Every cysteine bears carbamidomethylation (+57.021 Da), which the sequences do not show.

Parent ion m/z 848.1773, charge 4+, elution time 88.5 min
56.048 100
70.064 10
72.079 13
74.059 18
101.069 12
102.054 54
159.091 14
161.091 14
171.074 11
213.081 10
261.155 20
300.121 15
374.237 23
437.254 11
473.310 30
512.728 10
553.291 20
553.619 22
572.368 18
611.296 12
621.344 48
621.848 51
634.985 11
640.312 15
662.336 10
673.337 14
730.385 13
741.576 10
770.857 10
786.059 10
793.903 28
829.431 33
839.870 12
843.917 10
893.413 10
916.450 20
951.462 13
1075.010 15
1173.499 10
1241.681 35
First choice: none found
Neutral mass: 3388.680 Da

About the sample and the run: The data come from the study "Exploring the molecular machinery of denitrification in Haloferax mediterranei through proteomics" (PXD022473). Organism of origin: Haloferax mediterranei ATCC 33500. Experimental condition: strain: R-4 (ATCC 33500); material: membrane fraction (detergent micelles); genotype: wild type; treatment: anaerobic with 50 mM nitrate (denitrifying); time: 6 days anaerobic incubation; medium: 20% salt water with 0.5% yeast extract; extract: Triton X-100 solubilised membrane proteins; method: reversed-phase peptide LC, positive ESI QTOF, Auto MS/MS. Protease for the digest: trypsin. Fragmentation by CID.